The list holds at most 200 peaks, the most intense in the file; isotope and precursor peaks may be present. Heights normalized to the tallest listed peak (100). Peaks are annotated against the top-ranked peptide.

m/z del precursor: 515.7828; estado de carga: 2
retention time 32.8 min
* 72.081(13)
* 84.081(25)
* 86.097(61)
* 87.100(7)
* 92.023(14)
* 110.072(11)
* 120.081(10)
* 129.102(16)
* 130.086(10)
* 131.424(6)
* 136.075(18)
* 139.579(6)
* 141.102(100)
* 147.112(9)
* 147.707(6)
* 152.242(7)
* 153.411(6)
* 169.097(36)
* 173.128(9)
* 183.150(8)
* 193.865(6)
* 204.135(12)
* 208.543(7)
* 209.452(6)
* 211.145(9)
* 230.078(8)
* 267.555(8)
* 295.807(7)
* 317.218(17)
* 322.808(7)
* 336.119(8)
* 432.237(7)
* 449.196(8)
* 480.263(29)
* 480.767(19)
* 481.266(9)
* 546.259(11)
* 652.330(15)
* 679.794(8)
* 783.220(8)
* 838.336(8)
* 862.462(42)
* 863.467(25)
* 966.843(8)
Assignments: 84.08 is imm(K-NH3); 86.10 is imm(L/I); 87.10 is imm(L/I) iso1; 129.10 is y1-H2O; 130.09 is y1-NH3; 136.08 is imm(Y); 141.10 is a2; 147.11 is y1; 169.10 is b2; 183.15 is int(PL-CO); 204.14 is y2; 211.15 is int(PL); 317.22 is y3; 336.12 is int(YGD); 480.26 is y9 2+; 480.77 is y9 2+ iso1; 481.27 is y9 2+ iso2; 546.26 is int(PLYGD); 652.33 is y6; 862.46 is y8; 863.47 is y8 iso1
Plausible peptides:
- APPLYGDLGK (prob. 99%)
Modifications: none; Elemental formula: C48H75N11O14; Explained intensity: 72%; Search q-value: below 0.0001; Neutral mass: 1029.551 Da

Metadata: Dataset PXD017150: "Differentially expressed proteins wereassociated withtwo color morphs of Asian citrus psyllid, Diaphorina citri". The sample was taken from Diaphorina citri. The study compares protein profiles of blue and non-blue (gray and yellow) color morphs of the Asian citrus psyllid, which differ in flight capacity and in how efficiently they transmit the Huanglongbing-associated bacterium. It also asks how infection with that bacterium changes the abundance of immunity-related proteins in each morph. For digestion, trypsin was used. Note that the instrument was Q Exactive.